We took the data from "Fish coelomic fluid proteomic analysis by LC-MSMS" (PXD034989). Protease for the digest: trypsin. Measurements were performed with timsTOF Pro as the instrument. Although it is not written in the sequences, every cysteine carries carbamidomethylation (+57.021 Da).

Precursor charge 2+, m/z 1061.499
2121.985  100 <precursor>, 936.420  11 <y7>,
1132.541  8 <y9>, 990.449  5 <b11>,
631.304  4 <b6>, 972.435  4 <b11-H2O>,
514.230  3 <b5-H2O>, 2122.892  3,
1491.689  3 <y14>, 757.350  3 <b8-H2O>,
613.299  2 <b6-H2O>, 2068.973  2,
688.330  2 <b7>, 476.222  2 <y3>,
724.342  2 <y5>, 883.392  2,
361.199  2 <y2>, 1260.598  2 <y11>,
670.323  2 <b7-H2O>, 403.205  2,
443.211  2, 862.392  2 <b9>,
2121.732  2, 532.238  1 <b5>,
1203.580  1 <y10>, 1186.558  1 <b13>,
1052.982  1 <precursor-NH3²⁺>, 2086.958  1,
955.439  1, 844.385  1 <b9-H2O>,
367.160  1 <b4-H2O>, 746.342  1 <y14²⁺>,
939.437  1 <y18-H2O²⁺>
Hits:
1) EPSAFVGSSGAPVPDTFDWR	confident
Formula: C96H136N24O31; Theoretical neutral mass: 2120.9803 Da; Bond coverage: 10 of 19; Protein match: Cathepsin S (CTSS, A0A674EM42); Protein positions: 103-122; Residues the ladder does not order: E1-F5, P12-V13, P14-D15, T16-F17, W19-R20